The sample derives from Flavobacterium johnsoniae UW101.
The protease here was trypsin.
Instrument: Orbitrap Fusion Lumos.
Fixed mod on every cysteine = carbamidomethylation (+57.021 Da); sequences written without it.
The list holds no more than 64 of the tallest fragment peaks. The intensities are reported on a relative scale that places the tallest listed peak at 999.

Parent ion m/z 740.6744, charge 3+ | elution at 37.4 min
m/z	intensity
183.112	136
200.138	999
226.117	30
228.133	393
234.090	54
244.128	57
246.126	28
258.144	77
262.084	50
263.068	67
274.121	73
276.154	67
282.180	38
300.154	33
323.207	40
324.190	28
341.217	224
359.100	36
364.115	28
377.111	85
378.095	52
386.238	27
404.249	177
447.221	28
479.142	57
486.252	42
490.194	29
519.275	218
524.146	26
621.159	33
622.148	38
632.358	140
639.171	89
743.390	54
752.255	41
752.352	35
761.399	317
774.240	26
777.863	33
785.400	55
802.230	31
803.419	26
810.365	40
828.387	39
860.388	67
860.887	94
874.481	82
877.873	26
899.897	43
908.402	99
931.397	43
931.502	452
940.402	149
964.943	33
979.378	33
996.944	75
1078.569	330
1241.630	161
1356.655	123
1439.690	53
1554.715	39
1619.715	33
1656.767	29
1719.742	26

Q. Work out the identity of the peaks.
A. a2 at 200.138, b2 at 228.133, int. CT-CO at 234.090, int. DK at 244.128, int. IC-CO at 246.126, y2-H2O at 258.144, int. CT at 262.084, int. DM(ox) at 263.068, int. IC at 274.121, y2 at 276.154, int. GIE at 300.154, b3-H2O at 323.207, b3-NH3 at 324.190, b3 at 341.217, int. CTD-H2O at 359.100, int. TDM(ox) at 364.115, int. CTD at 377.111, int. DM(ox)D at 378.095, y3-H2O at 386.238, y3 at 404.249, int. FGIE at 447.221, int. TDM(ox)D at 479.142, int. EIDK at 486.252, int. ICTD at 490.194, y4 at 519.275, int. CTDM(ox) at 524.146, y5 at 632.358, y6-H2O at 743.390, y12²⁺ at 752.352, y6 at 761.399, y14-CH4SO²⁺ at 828.387, y14²⁺ at 860.388, y14²⁺+i at 860.887, y7 at 874.481, y15-CH4SO²⁺ at 908.402, y15-H2O²⁺ at 931.397, y8 at 931.502, y15²⁺ at 940.402, y16-CH4SO²⁺ at 964.943, b8 at 979.378, y16²⁺ at 996.944, y9 at 1078.569, y10 at 1241.630, y11 at 1356.655, y12-CH4SO at 1439.690, y13-CH4SO at 1554.715

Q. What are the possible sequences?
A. NLICTDM(ox)DYFGIEIDKEK
Est. probability: 99%

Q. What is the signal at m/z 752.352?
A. What appears at m/z 752.352 is y12²⁺, namely the last 12 residues (MDYFGIEIDKEK), charge 2+.

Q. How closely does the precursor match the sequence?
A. The m/z should be 740.6782 in theory, so the error is -5.1 ppm.

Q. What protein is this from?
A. Acetate kinase (ackA, A5FE24), residues 336 to 353.